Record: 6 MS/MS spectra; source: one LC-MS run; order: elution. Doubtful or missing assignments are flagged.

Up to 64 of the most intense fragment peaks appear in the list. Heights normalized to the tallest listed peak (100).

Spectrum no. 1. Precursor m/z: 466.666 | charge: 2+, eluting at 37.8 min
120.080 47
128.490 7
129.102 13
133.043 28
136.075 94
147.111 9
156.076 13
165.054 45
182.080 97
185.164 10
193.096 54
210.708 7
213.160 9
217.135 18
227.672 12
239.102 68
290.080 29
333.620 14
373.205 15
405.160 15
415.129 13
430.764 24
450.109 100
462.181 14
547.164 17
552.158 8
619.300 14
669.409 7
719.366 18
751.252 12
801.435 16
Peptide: C(cam)EC(cam)PFGY
Posterior probability: 98%
Elemental formula: C40H53N9O13S2
Monoisotopic mass: 931.3204 Da
Cleavages seen: 5 of 6
Measured neutral mass: 931.317 Da
Stretches of unproven order: C1-E2
Fragment matches: [(182.080, "y1"), (239.102, "y2"), (290.080, "b2"), (450.109, "b3"), (547.164, "b4"), (751.252, "b6"), (133.043, "a1"), (405.160, "internal-C(cam)PF"), (462.181, "internal-C(cam)PFG"), (120.080, "Imm-F"), (136.075, "Imm-Y")]

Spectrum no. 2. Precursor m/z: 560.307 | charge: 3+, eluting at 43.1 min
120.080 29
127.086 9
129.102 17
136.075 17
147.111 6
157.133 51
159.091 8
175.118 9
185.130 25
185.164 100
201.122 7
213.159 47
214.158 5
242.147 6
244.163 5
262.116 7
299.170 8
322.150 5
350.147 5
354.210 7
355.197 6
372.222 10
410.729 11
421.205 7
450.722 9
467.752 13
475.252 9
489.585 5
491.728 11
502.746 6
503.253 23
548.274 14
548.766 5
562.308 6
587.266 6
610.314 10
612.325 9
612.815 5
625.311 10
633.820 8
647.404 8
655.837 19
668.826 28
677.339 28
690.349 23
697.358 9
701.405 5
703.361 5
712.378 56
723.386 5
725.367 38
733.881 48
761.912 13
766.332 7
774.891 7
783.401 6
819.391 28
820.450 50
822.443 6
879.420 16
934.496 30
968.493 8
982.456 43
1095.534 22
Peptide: LVLSK(carb)LYEEGSNKR
Posterior probability: 85%
Other candidates: something unlisted 15%
Elemental formula: C73H123N21O24
Monoisotopic mass: 1677.9050 Da
Cleavages seen: 8 of 13
Measured neutral mass: 1677.899 Da
Stretches of unproven order: L1-V2, E9-K13
Fragment matches: [(175.118, "y1"), (690.349, "y6"), (819.391, "y7"), (982.456, "y8"), (491.728, "y8 2+"), (1095.534, "y9"), (548.274, "y9 2+"), (633.820, "y10 2+"), (677.339, "y11 2+"), (733.881, "y12 2+"), (489.585, "y12 3+"), (213.159, "b2"), (625.311, "y10-NH3 2+"), (668.826, "y11-NH3 2+"), (725.367, "y12-NH3 2+"), (774.891, "y13-NH3 2+"), (185.164, "a2"), (201.122, "internal-LS"), (354.210, "internal-LSK(carb)-H2O"), (372.222, "internal-LSK(carb)"), (136.075, "Imm-Y")]

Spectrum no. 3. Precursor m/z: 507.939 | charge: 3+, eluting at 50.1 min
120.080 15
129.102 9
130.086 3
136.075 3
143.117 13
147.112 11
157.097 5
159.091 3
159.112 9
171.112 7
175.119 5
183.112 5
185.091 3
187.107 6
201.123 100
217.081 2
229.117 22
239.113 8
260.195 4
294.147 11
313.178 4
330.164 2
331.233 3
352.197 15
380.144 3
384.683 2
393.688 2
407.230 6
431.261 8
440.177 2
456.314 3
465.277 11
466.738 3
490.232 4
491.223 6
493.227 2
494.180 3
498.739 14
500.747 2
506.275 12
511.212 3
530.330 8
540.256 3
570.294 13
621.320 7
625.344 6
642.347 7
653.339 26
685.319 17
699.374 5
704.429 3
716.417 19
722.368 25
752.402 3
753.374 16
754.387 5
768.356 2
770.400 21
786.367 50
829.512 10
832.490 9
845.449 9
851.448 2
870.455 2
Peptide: THLPGFVEQAE(-h2o)ALK
Posterior probability: 45%
Other candidates: THLPGFVE(-h2o)QAEALK 45%; something unlisted 10%
Same sequence; the site is what is uncertain.
Measured neutral mass: 1520.795 Da
Fragment matches, assuming the first: [(147.112, "y1"), (260.195, "y2"), (331.233, "y3"), (770.400, "y7"), (642.347, "y12 2+"), (239.113, "b2"), (352.197, "b3"), (506.275, "b5"), (653.339, "b6"), (752.402, "b7"), (129.102, "y1-H2O"), (130.086, "y1-NH3"), (753.374, "y7-NH3"), (851.448, "y8-H2O"), (625.344, "a6"), (440.177, "internal-EQAE(-h2o)"), (120.080, "Imm-F")]

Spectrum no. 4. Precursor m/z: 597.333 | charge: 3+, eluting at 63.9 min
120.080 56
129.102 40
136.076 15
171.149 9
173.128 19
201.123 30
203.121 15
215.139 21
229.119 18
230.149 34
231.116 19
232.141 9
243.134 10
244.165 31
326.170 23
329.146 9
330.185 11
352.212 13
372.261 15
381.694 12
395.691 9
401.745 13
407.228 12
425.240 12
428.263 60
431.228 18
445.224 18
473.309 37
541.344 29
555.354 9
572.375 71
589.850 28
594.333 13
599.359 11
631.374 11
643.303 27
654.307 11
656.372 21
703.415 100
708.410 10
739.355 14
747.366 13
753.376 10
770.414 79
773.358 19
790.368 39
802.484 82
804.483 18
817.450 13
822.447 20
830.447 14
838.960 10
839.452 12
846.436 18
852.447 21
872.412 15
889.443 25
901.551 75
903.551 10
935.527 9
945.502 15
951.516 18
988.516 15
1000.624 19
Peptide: unassigned
Measured neutral mass: 1788.977 Da

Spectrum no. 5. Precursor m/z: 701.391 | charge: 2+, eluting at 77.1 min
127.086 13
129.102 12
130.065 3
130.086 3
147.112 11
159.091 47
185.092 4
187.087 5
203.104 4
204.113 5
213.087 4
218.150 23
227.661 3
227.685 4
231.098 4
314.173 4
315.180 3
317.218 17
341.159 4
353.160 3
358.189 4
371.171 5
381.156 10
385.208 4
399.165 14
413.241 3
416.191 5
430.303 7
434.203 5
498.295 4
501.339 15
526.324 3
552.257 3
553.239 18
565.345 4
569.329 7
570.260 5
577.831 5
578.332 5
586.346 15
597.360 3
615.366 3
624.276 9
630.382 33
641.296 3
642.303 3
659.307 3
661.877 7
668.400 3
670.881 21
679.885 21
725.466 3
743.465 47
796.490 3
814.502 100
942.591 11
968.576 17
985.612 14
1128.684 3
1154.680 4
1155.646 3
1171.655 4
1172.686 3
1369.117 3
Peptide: ETWK(carb)ALEALVAK
Posterior probability: 90%
Elemental formula: C64H104N16O19
Monoisotopic mass: 1400.7664 Da
Cleavages seen: 10 of 11
Measured neutral mass: 1400.767 Da
Stretches of unproven order: E1-T2
Fragment matches: [(147.112, "y1"), (218.150, "y2"), (317.218, "y3"), (430.303, "y4"), (501.339, "y5"), (630.382, "y6"), (743.465, "y7"), (814.502, "y8"), (985.612, "y9"), (586.346, "y10 2+"), (231.098, "b2"), (129.102, "y1-H2O"), (130.086, "y1-NH3"), (796.490, "y8-H2O"), (968.576, "y9-NH3"), (577.831, "y10-NH3 2+"), (213.087, "b2-H2O"), (399.165, "b3-H2O"), (203.104, "a2"), (314.173, "internal-ALE"), (358.189, "internal-WK(carb)"), (385.208, "internal-ALEA"), (413.241, "internal-EALV"), (159.091, "Imm-W"), (578.332, "y10-NH3 2+ iso1")]

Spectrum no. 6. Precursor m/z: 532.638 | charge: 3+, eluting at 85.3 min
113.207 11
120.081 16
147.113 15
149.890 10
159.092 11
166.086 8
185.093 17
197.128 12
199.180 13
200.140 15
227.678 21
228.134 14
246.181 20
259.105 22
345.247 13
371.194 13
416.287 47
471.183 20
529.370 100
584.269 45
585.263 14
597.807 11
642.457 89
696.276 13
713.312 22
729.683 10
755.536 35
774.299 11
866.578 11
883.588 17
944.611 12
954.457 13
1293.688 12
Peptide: (pyro)-ETSGNLEQLLLAVVK
Posterior probability: 70%
Other candidates: something unlisted 30%
Measured neutral mass: 1594.892 Da
Fragment matches: [(147.113, "y1"), (246.181, "y2"), (345.247, "y3"), (416.287, "y4"), (529.370, "y5"), (642.457, "y6"), (755.536, "y7"), (883.588, "y8"), (471.183, "b5"), (584.269, "b6"), (713.312, "b7"), (954.457, "b9"), (866.578, "y8-NH3"), (696.276, "b7-NH3"), (185.093, "a2"), (200.140, "internal-NL-CO"), (228.134, "internal-NL"), (259.105, "internal-SGN"), (371.194, "internal-LEQ")]

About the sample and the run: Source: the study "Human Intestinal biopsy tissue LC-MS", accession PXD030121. This one is from Homo sapiens. Recorded for this sample: material: colon biopsy tissue; clinical group: severe ulcerative colitis; treatment: none (no infliximab history). Peptides were produced with trypsin as the protease. MS instrument: Orbitrap Exploris 480 | fragmentation: HCD.